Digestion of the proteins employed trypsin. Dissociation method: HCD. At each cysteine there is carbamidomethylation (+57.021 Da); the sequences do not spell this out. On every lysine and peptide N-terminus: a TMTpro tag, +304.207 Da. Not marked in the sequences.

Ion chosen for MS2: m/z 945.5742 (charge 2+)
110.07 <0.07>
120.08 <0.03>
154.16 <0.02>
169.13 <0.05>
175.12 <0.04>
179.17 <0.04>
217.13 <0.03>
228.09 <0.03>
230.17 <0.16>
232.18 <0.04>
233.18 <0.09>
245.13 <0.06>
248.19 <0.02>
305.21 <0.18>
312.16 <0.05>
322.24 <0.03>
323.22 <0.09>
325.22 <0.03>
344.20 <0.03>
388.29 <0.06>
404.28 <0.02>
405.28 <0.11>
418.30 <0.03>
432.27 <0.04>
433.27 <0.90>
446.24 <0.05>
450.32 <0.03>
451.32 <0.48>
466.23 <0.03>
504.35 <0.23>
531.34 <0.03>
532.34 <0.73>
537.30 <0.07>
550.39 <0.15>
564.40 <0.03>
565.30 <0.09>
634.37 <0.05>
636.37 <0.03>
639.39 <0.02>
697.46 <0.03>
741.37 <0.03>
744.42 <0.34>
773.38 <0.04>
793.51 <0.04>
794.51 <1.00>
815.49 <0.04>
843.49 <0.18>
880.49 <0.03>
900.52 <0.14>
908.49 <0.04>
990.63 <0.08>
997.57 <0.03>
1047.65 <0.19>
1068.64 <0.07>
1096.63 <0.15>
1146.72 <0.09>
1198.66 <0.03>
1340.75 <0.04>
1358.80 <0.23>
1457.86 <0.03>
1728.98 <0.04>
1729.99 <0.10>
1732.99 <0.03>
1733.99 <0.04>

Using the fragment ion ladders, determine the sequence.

Precursor record: m/z 945.5742 | charge 2+ | neutral mass 1889.134 Da.

Starting from water plus a proton (19.018), the y series reads from the C-terminus:
y1 451.32: +432.30 = K(+304.21)
y2 550.39: +99.07 = V
y3 697.46: +147.07 = F
y4 794.51: +97.05 = P
y6 990.63: +196.12 = maybe P + V; order not shown
y7 1047.65: +57.02 = G
y8 1146.72: +99.07 = V
y10 1358.80: +212.08 = maybe D + P; order not shown
The whole peptide (MH+) lies 531.34 above the last y ion, matching maybe A + R, or L/I + N, or Q + V, after taking off the terminal +304.21; order not shown

b fragments, read from the N-terminus, starting with one proton (1.007):
b1 433.27: +432.26 = Q with the terminal +304.21
b2 532.34: +99.07 = V
b4 744.42: +212.08 = maybe D + P; order not shown
b5 843.49: +99.07 = V
b6 900.52: +57.03 = G
b7 997.57: +97.05 = P
b8 1096.63: +99.06 = V
b10 1340.75: +244.12 = maybe F + P, or L/I + M; order not shown
Whole peptide (MH+, less water) minus the last b ion: 531.38 = maybe K(+304.21) + V; order not shown

Sequence with mass gaps: QV<212.08>VGPVPFVK.

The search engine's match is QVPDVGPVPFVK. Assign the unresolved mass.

PD accounts for the 212.08 gap (calc. 212.080).
The peptide's calculated mass is 1889.127 Da.

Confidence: very strong, 99%
Matched peaks: y1 (451.32), y2 (550.39), y3 (697.46), y4 (794.51), y6 (990.63), y7 (1047.65), y8 (1146.72), y10 (1358.80), b1 (433.27), b2 (532.34), b4 (744.42), b5 (843.49), b6 (900.52), b7 (997.57), b8 (1096.63), b10 (1340.75), a1 (405.28), a2 (504.35), a5 (815.49), a8 (1068.64), internal-PF-28 (217.13), internal-PF (245.13), internal-VPD (312.16), internal-VPF (344.20), internal-PDVGP (466.23), internal-PDVGPV (565.30), immonium F (120.08), cleaved tag (305.21)